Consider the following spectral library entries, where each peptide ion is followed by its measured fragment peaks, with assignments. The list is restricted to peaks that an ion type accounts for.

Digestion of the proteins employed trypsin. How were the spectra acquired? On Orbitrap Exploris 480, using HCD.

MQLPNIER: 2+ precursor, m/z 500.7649
101.0706=2 "immonium Q"
102.0548=5 "immonium E"
104.0528=47 "immonium M"
175.1189=13 "y1"
212.1025=4 "internal-PN"
232.1125=3 "a2"
243.0795=13 "b2-NH3"
260.1061=68 "b2"
314.6742=10 "y5++"
325.1883=3 "internal-LPN"
371.2183=4 "y6++"
373.1891=9 "b3"
426.2420=3 "y7-H2O++"
531.2886=4 "y4"
611.3128=4 "y5-NH3"
628.3411=100 "y5"
741.4289=56 "y6"
852.4572=10 "y7-NH3"
869.4828=9 "y7"
Certainty: confident

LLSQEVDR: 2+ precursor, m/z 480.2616
101.0709=3 "immonium Q"
102.0550=2 "immonium E"
173.1281=2 "internal-LS-CO"
175.1189=12 "y1"
187.1077=3 "internal-VD-CO"
199.1803=52 "a2"
201.1228=2 "internal-LS"
215.1024=3 "internal-VD"
216.0977=4 "internal-SQ"
227.1752=16 "b2"
290.1458=2 "y2"
314.2087=1 "b3"
314.6567=1 "y5-H2O++"
323.6612=1 "y5++"
345.1396=2 "internal-SQE"
358.6651=2 "y6-NH3++"
367.1781=2 "y6++"
389.2145=6 "y3"
414.7132=2 "y7-H2O++"
423.7164=1 "y7++"
471.2566=4 "precursor-H2O++"
518.2568=13 "y4"
629.2894=4 "y5-NH3"
646.3143=10 "y5"
715.3337=3 "y6-H2O"
716.3197=3 "y6-NH3"
733.3470=100 "y6"
828.4213=2 "y7-H2O"
846.4307=17 "y7"
Certainty: confident

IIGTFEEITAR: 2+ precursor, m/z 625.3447
102.0550=6 "immonium E"
120.0804=13 "immonium F"
143.1176=4 "internal-IG-CO"
159.0764=4 "internal-GT"
171.1131=4 "internal-IG"
175.1183=9 "y1"
197.1280=4 "internal-IT-H2O"
199.1798=66 "a2"
215.1380=4 "internal-IT"
227.1743=19 "b2"
460.2856=5 "y4"
503.2524=7 "y9-H2O++"
589.3326=8 "y5"
718.3737=14 "y6"
865.4341=21 "y7"
966.4868=9 "y8"
1005.4979=11 "y9-H2O"
1023.5079=100 "y9"
1136.5798=9 "y10"
Certainty: confident

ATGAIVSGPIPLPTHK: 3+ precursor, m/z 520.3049
110.0716=16 "immonium H"
129.1023=44 "y1-H2O"
130.0863=17 "y1-NH3"
145.0971=34 "a2"
147.1128=34 "y1"
155.0815=13 "b2-H2O"
173.0922=28 "b2"
212.1028=20 "b3-H2O"
230.1147=12 "b3"
242.1499=17 "internal-GAI"
301.1542=24 "b4"
346.7080=14 "y6++"
464.2622=8 "y4-H2O"
482.2693=59 "y4"
573.3360=10 "y11++"
639.3466=15 "b8-H2O"
657.3554=13 "b8"
692.4092=100 "y6"
902.5501=11 "y8"
959.5658=12 "y9"
Certainty: confident

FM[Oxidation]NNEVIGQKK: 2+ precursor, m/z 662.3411
101.0713=13 "immonium Q"
102.0547=16 "immonium E"
120.0807=84 "immonium F"
129.1022=100 "y1-H2O"
130.0858=14 "y1-NH3"
147.1127=33 "y1"
231.1130=17 "b2-CH4SO"
275.2075=23 "y2"
295.1111=35 "b2"
460.2885=53 "y4"
573.3726=36 "y5"
588.8073=38 "y10++"
652.2361=14 "b5"
653.8210=41 "precursor-NH3++"
672.4423=26 "y6"
915.5277=18 "y8"
1012.5420=23 "y9-NH3"
1029.5681=97 "y9"
Certainty: confident